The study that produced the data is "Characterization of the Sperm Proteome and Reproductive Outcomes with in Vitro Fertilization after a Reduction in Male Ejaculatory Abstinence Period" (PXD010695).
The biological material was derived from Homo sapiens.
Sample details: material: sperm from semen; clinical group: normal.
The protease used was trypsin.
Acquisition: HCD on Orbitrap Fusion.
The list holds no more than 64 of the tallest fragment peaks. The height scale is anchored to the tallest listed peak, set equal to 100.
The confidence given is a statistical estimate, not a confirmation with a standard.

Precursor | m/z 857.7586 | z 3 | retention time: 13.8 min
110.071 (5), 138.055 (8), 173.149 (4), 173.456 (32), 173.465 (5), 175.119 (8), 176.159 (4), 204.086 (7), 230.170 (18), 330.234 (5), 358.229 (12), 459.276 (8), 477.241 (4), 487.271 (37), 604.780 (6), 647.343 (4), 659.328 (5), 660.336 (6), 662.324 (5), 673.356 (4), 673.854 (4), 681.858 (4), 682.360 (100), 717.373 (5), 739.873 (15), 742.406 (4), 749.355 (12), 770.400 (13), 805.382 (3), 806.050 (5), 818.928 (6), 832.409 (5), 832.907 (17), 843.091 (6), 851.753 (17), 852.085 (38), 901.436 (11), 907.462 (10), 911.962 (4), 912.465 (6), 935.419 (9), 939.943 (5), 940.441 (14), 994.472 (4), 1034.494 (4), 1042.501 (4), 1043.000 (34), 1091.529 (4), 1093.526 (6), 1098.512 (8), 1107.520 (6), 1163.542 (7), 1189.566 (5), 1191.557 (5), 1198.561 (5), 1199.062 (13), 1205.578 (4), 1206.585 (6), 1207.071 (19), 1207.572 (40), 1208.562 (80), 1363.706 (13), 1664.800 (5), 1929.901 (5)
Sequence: (tmt)-QEPWHGEN(deam)AK(tmt)GESGQSTNR
Estimated confidence: confident
Error: +0.9 ppm
Share of listed intensity explained: 70%
Bonds covered: 13 of 18
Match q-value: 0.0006
Protein's organism: Homo sapiens
Measured neutral mass: 2570.254 Da
Ion assignments:
* 682.360 = y11++
* 1208.562 = b8
* 852.085 = parent-NH3+++
* 487.271 = b2
* 1043.000 = y17++
* 230.170 = tag ion
* 832.907 = y14++
* 851.753 = parent-H2O+++
* 739.873 = y12++
* 1363.706 = y11
* 770.400 = b4
* 358.229 = b1
* 749.355 = y7
* 901.436 = y15++
* 907.462 = b5
* 935.419 = y9
* 175.119 = y1
* 1098.512 = y18-H2O++
* 459.276 = a2
* 818.928 = b10++
* 1093.526 = b7
* 604.780 = b8++
* 1107.520 = y18++
* 912.465 = b12++ iso1
* 110.071 = H immonium
* 662.324 = y6
* 1664.800 = y14
* 330.234 = a1
* 1034.494 = y17-NH3++
* 994.472 = y16++
* 1091.529 = b16++
* 742.406 = a4
* 477.241 = y4
* 673.854 = y11-NH3++
* 911.962 = b12++
* 673.356 = y11-H2O++